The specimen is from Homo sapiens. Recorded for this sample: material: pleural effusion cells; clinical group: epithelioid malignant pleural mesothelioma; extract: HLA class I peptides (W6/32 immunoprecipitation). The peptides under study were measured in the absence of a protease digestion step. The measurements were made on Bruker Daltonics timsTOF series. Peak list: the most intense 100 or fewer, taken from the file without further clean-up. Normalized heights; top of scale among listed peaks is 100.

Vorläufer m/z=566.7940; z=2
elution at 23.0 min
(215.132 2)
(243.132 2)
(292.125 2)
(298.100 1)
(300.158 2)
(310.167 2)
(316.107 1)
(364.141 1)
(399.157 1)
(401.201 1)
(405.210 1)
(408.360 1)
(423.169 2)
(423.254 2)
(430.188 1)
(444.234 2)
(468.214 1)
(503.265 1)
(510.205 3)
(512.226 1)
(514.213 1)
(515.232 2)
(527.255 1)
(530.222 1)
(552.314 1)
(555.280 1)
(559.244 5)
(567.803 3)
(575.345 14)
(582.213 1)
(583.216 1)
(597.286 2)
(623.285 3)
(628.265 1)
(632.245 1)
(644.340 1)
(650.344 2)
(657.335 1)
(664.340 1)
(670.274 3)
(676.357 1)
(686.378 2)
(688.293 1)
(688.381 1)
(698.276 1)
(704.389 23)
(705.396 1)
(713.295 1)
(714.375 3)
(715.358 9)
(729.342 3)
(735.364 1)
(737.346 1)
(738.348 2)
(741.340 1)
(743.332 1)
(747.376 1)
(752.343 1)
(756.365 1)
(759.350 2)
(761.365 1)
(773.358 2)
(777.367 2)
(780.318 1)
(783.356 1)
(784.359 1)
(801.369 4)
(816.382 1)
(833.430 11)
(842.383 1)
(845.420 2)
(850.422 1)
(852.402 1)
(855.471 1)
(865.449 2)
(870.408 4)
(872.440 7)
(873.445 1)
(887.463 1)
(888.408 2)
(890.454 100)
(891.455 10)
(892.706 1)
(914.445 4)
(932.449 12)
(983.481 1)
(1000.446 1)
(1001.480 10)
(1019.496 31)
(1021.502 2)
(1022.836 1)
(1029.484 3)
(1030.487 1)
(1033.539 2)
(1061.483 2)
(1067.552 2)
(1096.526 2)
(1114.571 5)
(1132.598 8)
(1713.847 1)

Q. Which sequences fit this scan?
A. LEGEESRISL (confidence 0.99)

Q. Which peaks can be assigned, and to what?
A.
mz,ion
575.345,y5
704.389,y6
833.430,y7
890.454,y8
1019.496,y9
243.132,b2
300.158,b3
801.369,b7
914.445,b8
1001.480,b9
686.378,y6-H2O
872.440,y8-H2O
783.356,b7-H2O
983.481,b9-H2O
298.100,internal-EGE-H2O
316.107,internal-EGE
705.396,y6 M+1
784.359,b7-H2O M+1
873.445,y8-H2O M+1
891.455,y8 M+1

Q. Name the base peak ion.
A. The m/z 890.454 peak is y8, meaning the last 8 residues (GEESRISL), charge 1+.

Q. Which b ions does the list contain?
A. b2, b3, b7, b8 and b9.

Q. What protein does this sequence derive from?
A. Vimentin (VIM, P08670), residues 404 to 413.

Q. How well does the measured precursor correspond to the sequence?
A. The calculated m/z comes out at 566.7959, for an error of -3.3 ppm.